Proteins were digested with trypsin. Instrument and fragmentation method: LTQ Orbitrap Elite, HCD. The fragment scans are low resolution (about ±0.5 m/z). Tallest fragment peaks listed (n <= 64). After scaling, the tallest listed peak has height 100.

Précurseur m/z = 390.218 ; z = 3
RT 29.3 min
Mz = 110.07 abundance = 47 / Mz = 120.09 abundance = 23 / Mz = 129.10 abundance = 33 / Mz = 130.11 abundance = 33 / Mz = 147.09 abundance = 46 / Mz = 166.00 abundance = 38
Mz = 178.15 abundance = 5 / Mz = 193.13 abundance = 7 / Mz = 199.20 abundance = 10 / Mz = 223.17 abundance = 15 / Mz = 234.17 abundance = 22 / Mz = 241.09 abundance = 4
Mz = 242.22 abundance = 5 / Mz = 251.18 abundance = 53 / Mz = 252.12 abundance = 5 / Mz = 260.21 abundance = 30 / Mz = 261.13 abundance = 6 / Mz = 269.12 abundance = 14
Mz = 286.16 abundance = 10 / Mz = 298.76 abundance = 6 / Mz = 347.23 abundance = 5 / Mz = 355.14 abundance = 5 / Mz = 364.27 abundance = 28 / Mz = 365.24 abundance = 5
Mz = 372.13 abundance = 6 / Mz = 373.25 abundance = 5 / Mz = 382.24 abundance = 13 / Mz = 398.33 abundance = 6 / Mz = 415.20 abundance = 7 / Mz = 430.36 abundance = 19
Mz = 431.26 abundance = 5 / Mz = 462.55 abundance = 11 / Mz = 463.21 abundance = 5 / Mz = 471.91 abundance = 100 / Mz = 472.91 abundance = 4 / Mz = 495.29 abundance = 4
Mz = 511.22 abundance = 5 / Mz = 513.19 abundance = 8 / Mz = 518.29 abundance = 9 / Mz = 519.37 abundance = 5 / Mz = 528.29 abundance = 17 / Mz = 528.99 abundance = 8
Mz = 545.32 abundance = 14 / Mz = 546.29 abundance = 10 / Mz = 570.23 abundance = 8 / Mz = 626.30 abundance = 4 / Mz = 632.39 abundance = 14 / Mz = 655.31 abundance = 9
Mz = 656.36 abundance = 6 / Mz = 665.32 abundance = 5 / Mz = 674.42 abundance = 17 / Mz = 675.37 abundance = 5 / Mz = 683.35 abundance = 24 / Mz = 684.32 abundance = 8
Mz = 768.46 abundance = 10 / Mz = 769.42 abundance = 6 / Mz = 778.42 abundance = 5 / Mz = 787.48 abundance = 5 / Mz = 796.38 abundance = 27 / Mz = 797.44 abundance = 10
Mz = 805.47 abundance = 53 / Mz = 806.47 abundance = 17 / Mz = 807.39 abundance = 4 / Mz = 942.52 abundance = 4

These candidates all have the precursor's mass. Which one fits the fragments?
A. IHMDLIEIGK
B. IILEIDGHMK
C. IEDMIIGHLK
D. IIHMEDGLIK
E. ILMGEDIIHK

(D)

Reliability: firm, 99%
Identified fragments: H immonium (110.07), y1-H2O (129.10), y1-NH3 (130.11), y1 (147.09), a2 (199.20), y2-H2O (242.22), y2 (260.21), b3 (364.27), b3 isotope (365.24), y4 (430.36), y4 isotope (431.26), y8++ (471.91), b4 (495.29), y9++ or y5-NH3 (528.29), y5 (545.32), y6 (674.42), y6 isotope (675.37), b7-H2O (778.42), b7 (796.38), b7 isotope (797.44), y7 (805.47), y7 isotope (806.47), y8 (942.52)